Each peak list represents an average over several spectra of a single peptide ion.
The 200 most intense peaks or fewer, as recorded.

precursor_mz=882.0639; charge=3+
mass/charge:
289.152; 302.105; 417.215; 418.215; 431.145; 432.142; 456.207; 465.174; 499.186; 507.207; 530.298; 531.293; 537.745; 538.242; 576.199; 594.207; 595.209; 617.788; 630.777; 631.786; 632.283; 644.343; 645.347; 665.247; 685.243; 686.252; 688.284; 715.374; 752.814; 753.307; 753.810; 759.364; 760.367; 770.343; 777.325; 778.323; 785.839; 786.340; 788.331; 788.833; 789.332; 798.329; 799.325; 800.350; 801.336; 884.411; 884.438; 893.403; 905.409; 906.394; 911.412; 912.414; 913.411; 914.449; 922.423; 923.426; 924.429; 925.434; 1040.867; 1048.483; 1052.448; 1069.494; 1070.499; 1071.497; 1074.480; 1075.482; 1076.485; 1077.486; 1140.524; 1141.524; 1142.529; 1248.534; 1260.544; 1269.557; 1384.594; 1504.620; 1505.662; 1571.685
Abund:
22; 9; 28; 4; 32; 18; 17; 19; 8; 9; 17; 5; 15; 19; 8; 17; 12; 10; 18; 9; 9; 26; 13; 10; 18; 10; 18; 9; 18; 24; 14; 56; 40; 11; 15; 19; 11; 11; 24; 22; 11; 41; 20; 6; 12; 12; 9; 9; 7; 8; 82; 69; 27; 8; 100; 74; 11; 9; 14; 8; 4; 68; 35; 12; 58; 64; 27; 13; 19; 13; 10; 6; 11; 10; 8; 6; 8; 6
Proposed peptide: C(+57.02)PPGSADLLYWDEAFYDNLQNR (0.98)
Modifications: carbamidomethylation on C1
Peak labels: 922.423 -> y7 | 911.412 -> b9 | 923.426 -> y7 isotope | 912.414 -> b9 isotope | 1069.494 -> y8 | 1075.482 -> b10 isotope | 1074.480 -> b10 | 759.364 -> y6 | 798.329 -> b8 | 760.367 -> y6 isotope | 1070.499 -> y8 isotope | 431.145 -> WDE internal | 417.215 -> y3 | 913.411 -> b9 2nd isotope | 1076.485 -> b10 2nd isotope | 644.343 -> y5 | 289.152 -> y2 | 799.325 -> b8 isotope | 1140.524 -> y9 | 465.174 -> YWD internal | 432.142 -> WDE internal isotope | 685.243 -> b7 | 530.298 -> y4 | 594.207 -> YWDE internal | 777.325 -> y12-NH3++ | 1077.486 -> b10 3rd isotope | 1141.524 -> y9 isotope | 645.347 -> y5 isotope | 1071.497 -> y8 2nd isotope | 595.209 -> YWDE internal isotope | 1260.544 -> b11 | 786.340 -> y12++ isotope | 924.429 -> y7 2nd isotope | 785.839 -> y12++ | 770.343 -> a8 | 686.252 -> b7 isotope | 1269.557 -> y10 | 1142.529 -> y9 2nd isotope | 893.403 -> b9-H2O | 925.434 -> y7 3rd isotope | 302.105 -> WD internal | 499.186 -> b5 | 1384.594 -> y11 | 905.409 -> y7-NH3 | 1504.620 -> b13 | 531.293 -> y4 isotope | 1052.448 -> y8-NH3 | 418.215 -> y3 isotope

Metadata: The sample was prepared from Zea mays. Acquired with CID fragmentation.